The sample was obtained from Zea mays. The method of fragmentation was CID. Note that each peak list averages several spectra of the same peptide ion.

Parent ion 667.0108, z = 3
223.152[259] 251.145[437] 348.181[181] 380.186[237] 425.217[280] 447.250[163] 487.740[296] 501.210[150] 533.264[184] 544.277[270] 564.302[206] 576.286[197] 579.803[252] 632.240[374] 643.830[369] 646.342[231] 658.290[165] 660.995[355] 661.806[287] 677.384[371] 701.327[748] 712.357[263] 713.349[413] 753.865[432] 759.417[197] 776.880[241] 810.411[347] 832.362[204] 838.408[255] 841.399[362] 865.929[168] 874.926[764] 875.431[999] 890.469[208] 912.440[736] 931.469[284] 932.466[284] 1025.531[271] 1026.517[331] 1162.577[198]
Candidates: {"HIELALC(cam)HLAQHEVNSK": "99%"}
Modifications: carbamidomethylation on C7; Molecular formula: C86H139N27O26S; Explained intensity: 75%
Matched peaks: y15^2 iso1 875.43; y15^2 874.93; y8 912.44; b2 251.15; y13^2 753.87; y6 713.35; b6 677.38; b11^2 643.83; y7 841.40; parent-H2O^3 661.00; y14^2 810.41; y9 iso1 1026.52; b8^2 487.74; y11^2 661.81; y16^2 931.47; y9 1025.53; b9^2 544.28; b12^2 712.36; a2 223.15; b10^2 579.80; b13^2 776.88; b3 380.19; b5 564.30; y10 1162.58; y5 576.29; y3 348.18; y15-H2O^2 865.93; y4 447.25